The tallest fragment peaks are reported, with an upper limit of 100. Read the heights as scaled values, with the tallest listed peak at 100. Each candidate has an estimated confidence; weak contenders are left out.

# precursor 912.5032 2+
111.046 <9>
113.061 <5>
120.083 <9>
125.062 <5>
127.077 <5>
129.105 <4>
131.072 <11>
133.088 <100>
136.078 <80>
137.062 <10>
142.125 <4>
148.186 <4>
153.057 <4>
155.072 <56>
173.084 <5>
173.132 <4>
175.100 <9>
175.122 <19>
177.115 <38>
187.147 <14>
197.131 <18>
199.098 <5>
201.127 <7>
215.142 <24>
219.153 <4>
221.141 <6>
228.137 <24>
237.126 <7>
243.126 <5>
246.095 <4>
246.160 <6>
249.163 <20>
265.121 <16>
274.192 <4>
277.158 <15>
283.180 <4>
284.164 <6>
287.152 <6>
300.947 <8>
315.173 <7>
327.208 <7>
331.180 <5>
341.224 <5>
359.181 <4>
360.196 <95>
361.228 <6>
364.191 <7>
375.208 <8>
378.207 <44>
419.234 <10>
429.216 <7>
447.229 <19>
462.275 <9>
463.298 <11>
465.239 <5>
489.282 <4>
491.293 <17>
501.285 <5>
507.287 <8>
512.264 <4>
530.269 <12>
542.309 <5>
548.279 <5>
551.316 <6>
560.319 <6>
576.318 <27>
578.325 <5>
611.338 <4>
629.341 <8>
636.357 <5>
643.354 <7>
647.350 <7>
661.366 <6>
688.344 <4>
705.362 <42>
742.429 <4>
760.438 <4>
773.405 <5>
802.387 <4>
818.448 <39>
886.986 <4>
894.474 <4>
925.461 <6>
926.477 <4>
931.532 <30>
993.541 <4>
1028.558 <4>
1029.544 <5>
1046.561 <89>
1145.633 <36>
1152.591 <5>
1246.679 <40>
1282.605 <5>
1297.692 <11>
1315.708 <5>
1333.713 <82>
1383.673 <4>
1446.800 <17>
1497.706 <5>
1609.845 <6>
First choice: ITYLSTVDLLENTSVR 0.99
PTMs: none; Formula: C80H134N20O28; Calculated monoisotopic mass: 1822.9676 Da; Error: +13.3 ppm; Matched intensity: 60%; Backbone bonds with an ion: 14 of 15; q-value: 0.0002; From protein: GntR family transcriptional regulator (RAK27_10330, A0AAW9JUV6); Observed mass: 1822.992 Da; Order not shown by the fragments: I1-T2
Matched peaks:
360.196  b3-18
1046.561  y9
1333.713  y12
136.078  immonium Y
378.207  b3
705.362  y6
1246.679  y11
818.448  y7
1145.633  y10
931.532  y8
576.318  y5
215.142  b2
249.163  internal-YL-28
175.122  y1
197.131  b2-18
1446.800  y13
491.293  b4
265.121  internal-TY
277.158  internal-YL
187.147  a2
463.298  a4
462.275  y4
237.126  internal-TY-28
201.127  internal-LS
364.191  internal-YLS
361.228  y3
560.319  b5-18
661.366  b6-18
1315.708  y12-18
578.325  b5
1029.544  y9-17
465.239  internal-TYLS
760.438  b7-18
274.192  y2
173.132  internal-LS-28
1028.558  y9-18

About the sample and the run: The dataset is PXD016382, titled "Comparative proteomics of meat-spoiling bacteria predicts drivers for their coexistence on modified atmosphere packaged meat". Conditions of this sample: material: bacterial cells; medium: meat simulation medium; time: exponential growth phase. Digestion was done with trypsin. Run on Q Exactive HF-X, fragmented with HCD.